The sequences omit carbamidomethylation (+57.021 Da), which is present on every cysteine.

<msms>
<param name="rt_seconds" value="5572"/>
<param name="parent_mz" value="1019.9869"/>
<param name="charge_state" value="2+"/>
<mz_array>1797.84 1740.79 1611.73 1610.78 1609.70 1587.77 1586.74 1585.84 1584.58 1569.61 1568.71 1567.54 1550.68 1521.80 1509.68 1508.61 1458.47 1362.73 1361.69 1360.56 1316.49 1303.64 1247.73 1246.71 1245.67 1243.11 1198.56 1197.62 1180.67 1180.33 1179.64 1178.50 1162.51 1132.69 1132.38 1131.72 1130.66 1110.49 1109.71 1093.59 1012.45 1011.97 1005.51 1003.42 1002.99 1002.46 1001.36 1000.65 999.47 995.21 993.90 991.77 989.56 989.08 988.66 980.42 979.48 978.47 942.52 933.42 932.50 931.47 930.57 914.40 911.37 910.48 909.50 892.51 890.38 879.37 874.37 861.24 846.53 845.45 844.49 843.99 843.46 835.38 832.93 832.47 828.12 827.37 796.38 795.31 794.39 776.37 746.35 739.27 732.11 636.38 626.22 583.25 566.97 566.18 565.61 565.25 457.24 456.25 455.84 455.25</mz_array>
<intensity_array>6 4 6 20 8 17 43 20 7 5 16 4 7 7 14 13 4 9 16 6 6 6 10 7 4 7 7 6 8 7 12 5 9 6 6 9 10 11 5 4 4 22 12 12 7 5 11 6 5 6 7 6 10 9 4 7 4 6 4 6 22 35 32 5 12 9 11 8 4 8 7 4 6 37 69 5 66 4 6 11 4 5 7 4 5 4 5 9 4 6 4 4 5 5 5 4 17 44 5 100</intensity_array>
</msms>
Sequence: IGIFTM[Oxidation]DDISSPYQPGGPK
Reliability: 90%
Elemental formula: C91H139N21O30S; Theoretical neutral mass: 2037.9717 Da; Precursor error: -6.1 ppm; Share of listed intensity explained: 25%; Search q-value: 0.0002; Organism: Prymnesium parvum; Neutral mass: 2037.959 Da; Order taken from the database: I1-M6, I9-S10, P15-K19
Fragment ions:
455.25,y5
843.46,y8
930.57,y9
1011.97,prec-NH3^2
909.50,b8
1130.66,y11
1360.56,y13
794.39,b7
999.47,y10-H2O
1178.50,b11-H2O
746.35,y7
1109.71,b10
776.37,b7-H2O
583.25,y6
1245.67,y12

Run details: The sample analysed here came from Prymnesium parvum. Sample conditions: strain: 12B1; material: lyophilized cell pellet; extract: tryptic peptides (urea/SDS lysate). The sample was digested using trypsin. Tandem mass spectra were obtained on Orbitrap Fusion by means of CID fragmentation. Fragment m/z values are accurate only to about 0.5.